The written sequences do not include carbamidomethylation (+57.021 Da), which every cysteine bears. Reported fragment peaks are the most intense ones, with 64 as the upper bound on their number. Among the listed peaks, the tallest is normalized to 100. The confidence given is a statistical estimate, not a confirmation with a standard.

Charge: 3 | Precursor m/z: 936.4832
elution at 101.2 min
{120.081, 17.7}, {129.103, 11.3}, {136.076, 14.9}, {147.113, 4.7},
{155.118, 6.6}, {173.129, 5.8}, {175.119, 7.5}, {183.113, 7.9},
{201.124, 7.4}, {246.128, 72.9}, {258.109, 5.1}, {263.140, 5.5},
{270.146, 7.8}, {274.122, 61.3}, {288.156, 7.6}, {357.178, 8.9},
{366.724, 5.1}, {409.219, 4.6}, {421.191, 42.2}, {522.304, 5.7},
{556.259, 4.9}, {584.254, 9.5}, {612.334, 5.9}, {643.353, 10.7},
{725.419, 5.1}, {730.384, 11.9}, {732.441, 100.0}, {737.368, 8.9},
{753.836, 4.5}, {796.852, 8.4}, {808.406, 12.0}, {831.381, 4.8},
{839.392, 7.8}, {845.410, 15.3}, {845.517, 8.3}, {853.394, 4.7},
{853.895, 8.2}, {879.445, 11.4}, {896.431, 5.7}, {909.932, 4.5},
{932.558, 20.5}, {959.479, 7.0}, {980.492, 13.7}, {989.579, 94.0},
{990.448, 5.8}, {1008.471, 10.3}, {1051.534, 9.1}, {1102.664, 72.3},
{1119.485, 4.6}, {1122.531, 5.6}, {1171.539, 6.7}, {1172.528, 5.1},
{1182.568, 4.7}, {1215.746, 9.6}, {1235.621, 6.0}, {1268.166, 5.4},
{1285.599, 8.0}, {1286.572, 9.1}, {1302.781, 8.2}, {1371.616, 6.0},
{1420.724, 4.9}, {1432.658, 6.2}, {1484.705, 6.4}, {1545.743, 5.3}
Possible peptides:
1. CLFYYKDEKEESILGSIPLLSFR - near certain
Modifications: only the fixed ones; Molecular formula: C130H199N29O38S; Mass error: +0.9 ppm; Matched intensity: 69%; Species: Homo sapiens; Observed mass: 2806.428 Da; Stretches of unproven order: C1-L2, Y5-D7, K9-E11, P18-L19, S21-F22
Fragment ions:
imm. F	120.081
imm. Y	136.076
int(SI-CO)	173.129
y1	175.119
int(SI-H2O)	183.113
int(SI)	201.124
a2	246.128
b2	274.122
y6 2+	366.724
y3	409.219
b3	421.191
y4	522.304
a4	556.259
b4	584.254
y6	732.441
b12 2+	796.852
y7	845.517
b13 2+	853.394
b13 2+ 13C	853.895
b14 2+	909.932
y8	932.558
y9	989.579
b7	990.448
y10	1102.664
b8	1119.485
y11	1215.746
y12	1302.781

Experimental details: organism=Homo sapiens. Sample details: material: kidney tissue; method: LC-MS/MS, Q Exactive HF. The protease here was trypsin. These are HCD spectra.